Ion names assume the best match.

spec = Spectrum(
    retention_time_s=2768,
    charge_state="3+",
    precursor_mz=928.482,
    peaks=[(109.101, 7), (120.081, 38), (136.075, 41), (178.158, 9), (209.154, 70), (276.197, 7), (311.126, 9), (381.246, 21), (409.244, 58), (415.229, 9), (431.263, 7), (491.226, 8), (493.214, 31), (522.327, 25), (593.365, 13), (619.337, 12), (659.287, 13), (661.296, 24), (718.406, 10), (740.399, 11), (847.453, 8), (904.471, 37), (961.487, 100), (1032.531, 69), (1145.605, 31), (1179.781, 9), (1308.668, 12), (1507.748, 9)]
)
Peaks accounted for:
619.34,y5
718.41,y6
847.45,y7
904.47,y8
961.49,y9
1032.53,y10
1145.61,y11
1308.67,y12
1507.75,y15
409.24,b4
522.33,b5
593.37,b6
740.40,b7
415.23,y7-H2O++
381.25,a4
120.08,imm F
136.08,imm Y
Match: [Gln->pyro-Glu]-QAIIIAM[Oxidation]IFEFAGAYLAGGEVTETIR, confident, 99%
Modifications: cyclisation to pyroglutamate on the N-terminus and oxidation on M7
Molecular formula: C128H199N29O38S
Intensity explained: 72%
Backbone bonds with an ion: 13 of 25
Protein match: Phosphate transporter (VC_2442, Q9KPD0)
Location: 61-86
Neutral mass: 2782.424 Da

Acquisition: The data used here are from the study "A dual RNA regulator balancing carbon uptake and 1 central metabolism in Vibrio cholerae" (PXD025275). Taxonomy: Vibrio cholerae O1 biovar El Tor str. N16961. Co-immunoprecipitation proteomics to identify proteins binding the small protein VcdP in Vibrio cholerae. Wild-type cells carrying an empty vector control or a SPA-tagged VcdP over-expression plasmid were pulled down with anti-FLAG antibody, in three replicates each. The sample: material: cell lysate immunoprecipitate; genotype: wild type with empty vector control; treatment: anti-FLAG pull-down; medium: LB; time: mid-log phase. Protease for the digest: trypsin. Acquisition details: instrument Q Exactive Plus, fragmentation HCD.